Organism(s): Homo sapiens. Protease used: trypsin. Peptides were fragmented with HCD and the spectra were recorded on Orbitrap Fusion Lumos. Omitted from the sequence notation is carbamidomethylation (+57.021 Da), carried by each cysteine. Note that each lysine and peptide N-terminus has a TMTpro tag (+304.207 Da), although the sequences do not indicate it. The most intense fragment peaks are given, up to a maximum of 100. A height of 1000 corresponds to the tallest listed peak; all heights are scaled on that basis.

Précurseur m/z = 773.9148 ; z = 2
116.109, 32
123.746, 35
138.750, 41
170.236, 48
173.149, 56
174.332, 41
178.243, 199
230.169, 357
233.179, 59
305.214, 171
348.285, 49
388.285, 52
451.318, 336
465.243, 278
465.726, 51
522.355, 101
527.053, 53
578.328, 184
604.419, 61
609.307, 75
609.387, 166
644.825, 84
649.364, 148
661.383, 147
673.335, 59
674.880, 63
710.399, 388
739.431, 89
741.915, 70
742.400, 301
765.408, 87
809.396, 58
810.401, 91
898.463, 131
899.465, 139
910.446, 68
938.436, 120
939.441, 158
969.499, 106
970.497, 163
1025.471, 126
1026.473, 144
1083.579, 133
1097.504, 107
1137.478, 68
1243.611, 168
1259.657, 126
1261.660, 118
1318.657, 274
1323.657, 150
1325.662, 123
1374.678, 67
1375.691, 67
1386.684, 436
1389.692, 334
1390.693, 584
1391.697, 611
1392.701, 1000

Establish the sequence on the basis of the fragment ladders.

The precursor ion (m/z 773.9148, charge 2+) has a neutral mass of 1545.815 Da.

y ions in order from the C-terminus, measured from water plus a proton (19.018):
y1 451.318: +432.300 = K(+304.21)
y2 522.355: +71.037 = A
y3 609.387: +87.032 = S
y5 898.463: +289.076 = perhaps C(+57.02) + E (order unknown)
y6 969.499: +71.036 = A
Last y -> MH+ (whole peptide): 577.32 = perhaps C(+57.02) + L/I, or S + W, after taking off the terminal +304.21 (order unknown)

From a start of one proton (1.007), the b ions read from the N-terminal end:
b1 465.243: +464.236 = C(+57.02) with the terminal +304.21
b2 578.328: +113.085 = L/I
b3 649.364: +71.036 = A
b4 809.396: +160.032 = C(+57.02)
b5 938.436: +129.040 = E
b6 1025.471: +87.035 = S
From the last b ion to the whole peptide (MH+ - H2O): 503.34 = perhaps A + K(+304.21) (order unknown)

The peptide that matches is CLACESAK, with a calculated mass of 1545.814 Da. The masses do not tell L from I, so that choice is not read from the ladders.

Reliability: 0.99
What each peak is:
  305.214 intact tag
  451.318 y1
  465.243 b1
  522.355 y2
  578.328 b2
  609.387 y3
  649.364 b3
  809.396 b4
  898.463 y5
  899.465 y5 13C
  910.446 a5
  938.436 b5
  969.499 y6
  1025.471 b6
  1026.473 b6 13C